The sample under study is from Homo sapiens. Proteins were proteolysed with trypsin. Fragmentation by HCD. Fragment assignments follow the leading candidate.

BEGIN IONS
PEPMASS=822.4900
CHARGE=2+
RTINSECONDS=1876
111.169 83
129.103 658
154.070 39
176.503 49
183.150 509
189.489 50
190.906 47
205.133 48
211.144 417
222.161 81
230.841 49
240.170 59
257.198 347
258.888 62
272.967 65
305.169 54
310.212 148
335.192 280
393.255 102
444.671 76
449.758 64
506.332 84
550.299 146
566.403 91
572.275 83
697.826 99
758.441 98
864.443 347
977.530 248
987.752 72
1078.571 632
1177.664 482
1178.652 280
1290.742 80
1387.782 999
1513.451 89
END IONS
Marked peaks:
| m/z | ion |
|---|---|
| 129.103 | y1-H2O |
| 183.150 | internal-PI-CO |
| 211.144 | internal-PI |
| 240.170 | b2-NH3 |
| 257.198 | b2 |
| 310.212 | internal-PIV |
| 335.192 | y3 |
| 566.403 | b5 |
| 758.441 | y14++ |
| 864.443 | y8 |
| 977.530 | y9 |
| 1078.571 | y10 |
| 1387.782 | y13 |
Sequence: KKPIVTINTNSISTK
Est. probability: 0.99
Modified residues: none; Elemental formula: C72H130N20O23; Calculated monoisotopic mass: 1642.9618 Da; Mass error: +2.2 ppm; Cleavages seen: 6 of 14; Species: Homo sapiens